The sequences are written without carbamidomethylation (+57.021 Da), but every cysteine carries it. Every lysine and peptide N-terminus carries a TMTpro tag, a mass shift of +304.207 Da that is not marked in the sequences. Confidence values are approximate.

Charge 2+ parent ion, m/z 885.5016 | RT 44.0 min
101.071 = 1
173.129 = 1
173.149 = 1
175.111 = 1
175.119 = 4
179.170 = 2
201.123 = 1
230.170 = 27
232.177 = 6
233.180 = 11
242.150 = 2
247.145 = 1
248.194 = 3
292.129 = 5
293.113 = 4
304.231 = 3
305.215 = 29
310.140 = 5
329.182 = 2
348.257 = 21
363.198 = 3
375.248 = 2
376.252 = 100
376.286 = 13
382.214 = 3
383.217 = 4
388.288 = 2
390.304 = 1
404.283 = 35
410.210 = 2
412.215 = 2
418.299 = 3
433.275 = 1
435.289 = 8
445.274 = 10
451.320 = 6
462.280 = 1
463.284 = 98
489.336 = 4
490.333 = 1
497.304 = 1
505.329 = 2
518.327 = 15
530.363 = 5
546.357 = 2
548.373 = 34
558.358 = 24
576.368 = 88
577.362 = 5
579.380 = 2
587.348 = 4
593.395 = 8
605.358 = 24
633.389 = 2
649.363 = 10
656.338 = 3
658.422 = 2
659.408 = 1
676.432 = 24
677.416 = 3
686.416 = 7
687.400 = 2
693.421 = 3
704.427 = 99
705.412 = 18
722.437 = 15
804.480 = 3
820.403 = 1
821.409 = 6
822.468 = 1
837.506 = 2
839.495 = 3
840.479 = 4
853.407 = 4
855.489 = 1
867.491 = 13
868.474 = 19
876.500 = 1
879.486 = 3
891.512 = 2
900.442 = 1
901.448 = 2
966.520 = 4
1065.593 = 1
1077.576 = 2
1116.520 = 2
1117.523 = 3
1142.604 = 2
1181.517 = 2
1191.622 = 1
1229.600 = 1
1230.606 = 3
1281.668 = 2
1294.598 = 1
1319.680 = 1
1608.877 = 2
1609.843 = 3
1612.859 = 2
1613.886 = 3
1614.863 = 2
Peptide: ALSEVSGENQK
Estimated confidence: 99%
Modified residues: only the fixed ones
Elemental formula: C63[13C]14H130N16[15N]4O26
Explained intensity: 38%
Protein match: Volume-regulated anion channel subunit LRRC8E (LRRC8E, Q6NSJ5)
Location: 165-175
Organism: Homo sapiens
Neutral mass: 1768.989 Da
Fragment ions: 451.320 y1 +K | 579.380 y2 +Q | 693.421 y3 +N | 822.468 y4 +E | 879.486 y5 +G | 966.520 y6 +S | 1065.593 y7 +V | 1281.668 y9 +SE | 376.252 b1 +A | 489.336 b2 +L | 576.368 b3 +S | 705.412 b4 +E | 804.480 b5 +V | 891.512 b6 +S | 1077.576 b8 +GE | 1191.622 b9 +N | 1319.680 b10 +Q | 558.358 b3-H2O | 687.400 b4-H2O | 348.257 a1 | 548.373 a3 | 677.416 a4 | 876.500 precursor-H2O 2+ | 101.071 imm. Q | 305.215 tag ion

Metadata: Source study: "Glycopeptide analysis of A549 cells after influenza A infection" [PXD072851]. Recorded for this sample: organism: Homo sapiens; influenza A virus; strain: A549; material: cells; fraction: F14. The sample was digested using trypsin. Fragment ions were generated by HCD.